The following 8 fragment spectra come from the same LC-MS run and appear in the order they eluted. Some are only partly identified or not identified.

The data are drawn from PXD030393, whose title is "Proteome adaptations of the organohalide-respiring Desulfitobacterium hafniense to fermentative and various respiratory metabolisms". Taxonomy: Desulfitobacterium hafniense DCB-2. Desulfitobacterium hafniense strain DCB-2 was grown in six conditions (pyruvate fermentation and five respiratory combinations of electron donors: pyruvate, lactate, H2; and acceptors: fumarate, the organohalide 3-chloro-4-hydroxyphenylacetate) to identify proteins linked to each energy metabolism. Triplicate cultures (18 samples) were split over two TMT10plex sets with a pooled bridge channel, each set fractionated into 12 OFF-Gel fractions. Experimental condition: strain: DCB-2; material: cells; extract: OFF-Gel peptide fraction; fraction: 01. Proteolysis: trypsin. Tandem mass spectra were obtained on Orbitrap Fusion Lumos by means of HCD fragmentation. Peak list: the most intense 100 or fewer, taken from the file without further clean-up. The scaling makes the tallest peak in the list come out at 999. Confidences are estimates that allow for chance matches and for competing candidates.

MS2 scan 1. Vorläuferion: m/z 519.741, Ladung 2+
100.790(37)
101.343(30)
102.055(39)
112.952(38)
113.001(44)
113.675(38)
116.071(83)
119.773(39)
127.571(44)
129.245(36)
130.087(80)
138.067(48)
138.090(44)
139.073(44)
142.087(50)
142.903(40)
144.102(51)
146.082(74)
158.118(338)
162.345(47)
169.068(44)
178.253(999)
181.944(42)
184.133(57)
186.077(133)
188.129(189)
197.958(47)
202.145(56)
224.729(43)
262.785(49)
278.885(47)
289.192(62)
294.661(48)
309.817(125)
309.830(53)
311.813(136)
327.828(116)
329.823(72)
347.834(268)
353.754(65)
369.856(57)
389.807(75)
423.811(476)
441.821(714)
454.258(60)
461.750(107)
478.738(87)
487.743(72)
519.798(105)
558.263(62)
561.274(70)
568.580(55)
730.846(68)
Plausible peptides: no peptide assigned

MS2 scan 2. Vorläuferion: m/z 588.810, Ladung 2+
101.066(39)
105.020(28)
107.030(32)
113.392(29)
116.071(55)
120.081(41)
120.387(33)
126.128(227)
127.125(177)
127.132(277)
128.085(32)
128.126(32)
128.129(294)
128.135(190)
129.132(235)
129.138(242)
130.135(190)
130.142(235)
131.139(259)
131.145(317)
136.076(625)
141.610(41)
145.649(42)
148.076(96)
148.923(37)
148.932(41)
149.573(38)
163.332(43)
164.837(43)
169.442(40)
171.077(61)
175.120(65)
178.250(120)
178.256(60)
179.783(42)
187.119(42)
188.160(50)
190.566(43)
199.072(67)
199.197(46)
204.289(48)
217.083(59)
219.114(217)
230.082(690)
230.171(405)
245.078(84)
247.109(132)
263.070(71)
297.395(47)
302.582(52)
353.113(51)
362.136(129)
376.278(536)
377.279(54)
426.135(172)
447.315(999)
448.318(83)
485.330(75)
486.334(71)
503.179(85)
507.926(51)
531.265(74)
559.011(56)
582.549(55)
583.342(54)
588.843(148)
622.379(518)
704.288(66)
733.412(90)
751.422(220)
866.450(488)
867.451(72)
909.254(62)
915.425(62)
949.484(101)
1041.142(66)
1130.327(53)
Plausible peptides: no reliable match

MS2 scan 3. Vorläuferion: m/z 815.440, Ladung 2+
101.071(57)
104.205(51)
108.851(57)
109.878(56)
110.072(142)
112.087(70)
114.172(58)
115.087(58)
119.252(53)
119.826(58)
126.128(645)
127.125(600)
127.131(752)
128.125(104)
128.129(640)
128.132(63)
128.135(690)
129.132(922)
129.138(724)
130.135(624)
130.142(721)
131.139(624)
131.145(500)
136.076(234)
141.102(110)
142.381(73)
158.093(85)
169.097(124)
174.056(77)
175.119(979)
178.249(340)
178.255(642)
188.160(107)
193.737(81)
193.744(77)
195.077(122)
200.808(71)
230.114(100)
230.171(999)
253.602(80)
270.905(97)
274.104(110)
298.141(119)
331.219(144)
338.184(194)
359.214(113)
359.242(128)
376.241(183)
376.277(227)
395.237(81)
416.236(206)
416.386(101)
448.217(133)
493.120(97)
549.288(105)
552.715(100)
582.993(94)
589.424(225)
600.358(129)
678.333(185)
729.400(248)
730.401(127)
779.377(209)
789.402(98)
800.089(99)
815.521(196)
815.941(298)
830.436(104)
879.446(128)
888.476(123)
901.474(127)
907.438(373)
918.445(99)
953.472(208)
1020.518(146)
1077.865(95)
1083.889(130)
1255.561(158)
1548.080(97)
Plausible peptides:
#1 (tmt)-GEALEASSPAELAR (0.85)
Calculated mass: 1628.8573 Da
Taxon: Desulfitobacterium hafniense
Peak assignments: 230.171 tag ion, 175.119 y1, 129.132 reporter, 127.131 reporter, 129.138 reporter, 130.142 reporter, 128.135 reporter, 126.128 reporter, 128.129 reporter, 130.135 reporter, 131.139 reporter, 127.125 reporter, 131.145 reporter, 729.400 b5, 416.236 b2, 600.358 b4, 359.242 y3, 730.401 b5 isotope, 901.474 y9, 128.125 reporter, 830.436 y8, 158.093 y1-NH3, 112.087 imm. R-NH3, 128.132 reporter

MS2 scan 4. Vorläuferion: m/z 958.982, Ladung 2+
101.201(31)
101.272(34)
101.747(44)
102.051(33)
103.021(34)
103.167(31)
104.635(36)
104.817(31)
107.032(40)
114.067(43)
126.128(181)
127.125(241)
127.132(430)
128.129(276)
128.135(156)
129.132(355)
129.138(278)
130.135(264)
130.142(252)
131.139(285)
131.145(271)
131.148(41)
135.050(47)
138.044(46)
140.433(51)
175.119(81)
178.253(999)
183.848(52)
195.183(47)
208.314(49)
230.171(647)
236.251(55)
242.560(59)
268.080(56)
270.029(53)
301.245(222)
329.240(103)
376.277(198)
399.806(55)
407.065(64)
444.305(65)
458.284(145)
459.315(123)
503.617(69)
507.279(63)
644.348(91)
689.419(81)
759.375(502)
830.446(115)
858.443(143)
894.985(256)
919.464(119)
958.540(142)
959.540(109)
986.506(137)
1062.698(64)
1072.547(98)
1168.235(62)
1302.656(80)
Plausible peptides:
#1 (tmt)-VEGEDVQNM(ox)FM(ox)K(tmt) (0.90)
Calculated mass: 1915.9425 Da
Taxon: Desulfitobacterium hafniense
Peak assignments: 230.171 tag ion, 759.375 b5, 127.132 reporter, 129.132 reporter, 131.139 reporter, 129.138 reporter, 128.129 reporter, 131.145 reporter, 130.135 reporter, 130.142 reporter, 127.125 reporter, 301.245 a1, 376.277 y1, 126.128 reporter, 128.135 reporter, 458.284 b2, 858.443 b6, 986.506 b7, 459.315 y2-CH4SO, 830.446 a6, 329.240 b1, 644.348 b4, 131.148 reporter

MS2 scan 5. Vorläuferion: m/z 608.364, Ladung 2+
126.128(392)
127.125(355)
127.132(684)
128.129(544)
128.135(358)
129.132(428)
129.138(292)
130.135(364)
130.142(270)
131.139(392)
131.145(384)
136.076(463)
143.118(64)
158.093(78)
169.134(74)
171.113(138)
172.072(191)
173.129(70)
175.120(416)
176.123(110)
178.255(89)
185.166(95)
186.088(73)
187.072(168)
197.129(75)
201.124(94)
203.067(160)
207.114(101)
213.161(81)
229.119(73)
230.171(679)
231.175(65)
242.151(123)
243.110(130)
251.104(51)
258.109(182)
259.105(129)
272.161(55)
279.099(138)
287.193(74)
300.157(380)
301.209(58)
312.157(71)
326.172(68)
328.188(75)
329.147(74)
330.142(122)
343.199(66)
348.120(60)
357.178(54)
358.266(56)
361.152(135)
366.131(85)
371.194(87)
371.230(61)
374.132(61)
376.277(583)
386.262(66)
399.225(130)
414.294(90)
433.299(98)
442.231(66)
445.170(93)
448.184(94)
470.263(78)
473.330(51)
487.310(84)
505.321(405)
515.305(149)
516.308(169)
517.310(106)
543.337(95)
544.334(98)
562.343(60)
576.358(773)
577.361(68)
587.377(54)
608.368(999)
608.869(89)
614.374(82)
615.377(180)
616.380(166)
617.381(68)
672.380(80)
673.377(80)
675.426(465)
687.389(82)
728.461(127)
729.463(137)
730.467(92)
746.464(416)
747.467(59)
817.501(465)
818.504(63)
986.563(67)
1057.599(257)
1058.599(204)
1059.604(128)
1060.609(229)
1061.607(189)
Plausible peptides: none found

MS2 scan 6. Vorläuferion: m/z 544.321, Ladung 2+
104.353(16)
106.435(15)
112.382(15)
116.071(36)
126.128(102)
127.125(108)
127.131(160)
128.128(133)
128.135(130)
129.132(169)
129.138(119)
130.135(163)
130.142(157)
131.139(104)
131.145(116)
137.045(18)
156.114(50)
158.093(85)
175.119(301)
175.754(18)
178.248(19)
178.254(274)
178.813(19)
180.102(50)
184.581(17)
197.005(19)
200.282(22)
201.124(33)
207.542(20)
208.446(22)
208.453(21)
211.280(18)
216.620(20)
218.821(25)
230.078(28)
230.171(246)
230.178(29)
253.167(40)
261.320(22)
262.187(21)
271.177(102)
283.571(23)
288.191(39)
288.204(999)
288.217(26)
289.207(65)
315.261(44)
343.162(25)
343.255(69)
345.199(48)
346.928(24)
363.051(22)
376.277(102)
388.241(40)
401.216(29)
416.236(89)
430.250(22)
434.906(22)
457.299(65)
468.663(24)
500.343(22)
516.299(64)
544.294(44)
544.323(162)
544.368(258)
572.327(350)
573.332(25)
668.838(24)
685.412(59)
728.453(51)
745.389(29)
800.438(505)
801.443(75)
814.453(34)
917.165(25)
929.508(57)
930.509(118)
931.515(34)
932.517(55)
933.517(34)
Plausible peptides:
#1 (tmt)-LNDLDIR (0.80)
Peak assignments: 288.204 y2, 800.438 b5, 572.327 b3, 175.119 y1, 230.171 tag ion, 129.132 reporter, 130.135 reporter, 544.323 p^2, 127.131 reporter, 130.142 reporter, 128.128 reporter, 128.135 reporter, 129.138 reporter, 131.145 reporter, 127.125 reporter, 131.139 reporter, 126.128 reporter, 271.177 y2-NH3, 158.093 y1-NH3, 801.443 b5 isotope, 343.255 b1, 289.207 y2 isotope, 457.299 b2, 685.412 b4, 315.261 a1, 745.389 y6, 230.078 ND internal, 573.332 b3 isotope, 343.162 NDL internal

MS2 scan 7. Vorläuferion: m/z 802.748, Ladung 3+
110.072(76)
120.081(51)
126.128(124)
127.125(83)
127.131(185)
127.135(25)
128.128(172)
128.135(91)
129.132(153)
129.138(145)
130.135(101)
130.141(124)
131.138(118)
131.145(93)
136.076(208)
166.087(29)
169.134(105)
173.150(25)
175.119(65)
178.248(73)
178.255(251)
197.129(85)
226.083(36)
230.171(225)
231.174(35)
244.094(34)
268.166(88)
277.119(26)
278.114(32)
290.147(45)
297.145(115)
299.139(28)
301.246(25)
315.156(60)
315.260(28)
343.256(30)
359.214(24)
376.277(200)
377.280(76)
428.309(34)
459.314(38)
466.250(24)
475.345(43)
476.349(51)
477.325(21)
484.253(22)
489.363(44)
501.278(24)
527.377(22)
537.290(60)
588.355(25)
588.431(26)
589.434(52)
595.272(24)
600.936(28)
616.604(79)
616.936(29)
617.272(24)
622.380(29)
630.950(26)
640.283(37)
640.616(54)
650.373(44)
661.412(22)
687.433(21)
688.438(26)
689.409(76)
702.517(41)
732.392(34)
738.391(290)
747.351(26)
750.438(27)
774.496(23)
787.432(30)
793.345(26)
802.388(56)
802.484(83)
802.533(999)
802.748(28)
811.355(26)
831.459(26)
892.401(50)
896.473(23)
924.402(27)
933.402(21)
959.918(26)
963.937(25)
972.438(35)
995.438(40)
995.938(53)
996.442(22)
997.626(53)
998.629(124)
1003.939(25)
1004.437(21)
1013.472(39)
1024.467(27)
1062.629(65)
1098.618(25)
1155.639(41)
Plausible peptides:
#1 (tmt)-M(ox)M(ox)EGTVNVQGPGIVITIDDR (0.90)
Calculated mass: 2405.2133 Da
Taxon: Desulfitobacterium hafniense
Peak assignments: 230.171 tag ion, 127.131 reporter, 128.128 reporter, 129.132 reporter, 129.138 reporter, 126.128 reporter, 130.141 reporter, 131.138 reporter, 130.135 reporter, 131.145 reporter, 128.135 reporter, 127.125 reporter, 175.119 y1, 290.147 y2, 1155.639 y11, 231.174 tag ion isotope, 732.392 y6, 802.748 p^3, 1024.467 b7, 831.459 y7, 811.355 b5, 793.345 b5-H2O, 1098.618 y10, 127.135 reporter

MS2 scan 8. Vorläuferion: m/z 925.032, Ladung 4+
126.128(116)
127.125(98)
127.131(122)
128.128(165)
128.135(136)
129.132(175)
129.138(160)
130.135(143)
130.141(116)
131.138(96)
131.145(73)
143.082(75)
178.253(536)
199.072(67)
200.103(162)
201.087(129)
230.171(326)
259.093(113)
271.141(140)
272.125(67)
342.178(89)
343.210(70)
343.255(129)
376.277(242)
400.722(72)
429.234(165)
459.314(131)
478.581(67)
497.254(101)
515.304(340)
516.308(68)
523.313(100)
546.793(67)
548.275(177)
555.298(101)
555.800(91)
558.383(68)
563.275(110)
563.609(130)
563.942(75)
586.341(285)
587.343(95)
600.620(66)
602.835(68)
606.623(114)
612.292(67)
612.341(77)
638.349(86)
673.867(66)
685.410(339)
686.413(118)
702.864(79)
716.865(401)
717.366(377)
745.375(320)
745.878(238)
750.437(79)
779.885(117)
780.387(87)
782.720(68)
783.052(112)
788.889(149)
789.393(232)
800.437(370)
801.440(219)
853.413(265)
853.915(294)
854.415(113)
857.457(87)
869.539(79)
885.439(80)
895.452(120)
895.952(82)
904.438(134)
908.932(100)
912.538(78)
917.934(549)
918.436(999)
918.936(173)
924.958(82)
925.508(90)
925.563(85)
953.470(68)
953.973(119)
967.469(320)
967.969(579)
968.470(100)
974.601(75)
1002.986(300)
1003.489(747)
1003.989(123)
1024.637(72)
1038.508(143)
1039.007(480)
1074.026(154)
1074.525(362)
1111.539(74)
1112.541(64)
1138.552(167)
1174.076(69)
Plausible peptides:
#1 (tmt)-VLNINELANAVK(tmt)PIVLPGEEM(ox)EVQVM(ox)K(tmt) (0.45)
Peak assignments: 230.171 tag ion, 376.277 y1, 129.132 reporter, 128.128 reporter, 129.138 reporter, 130.135 reporter, 128.135 reporter, 459.314 y2-CH4SO, 127.131 reporter, 130.141 reporter, 126.128 reporter, 523.313 y2, 127.125 reporter, 131.138 reporter, 750.437 y4, 869.539 b12^2, 912.538 b6, 974.601 b14^2, 131.145 reporter, 558.383 y3-CH4SO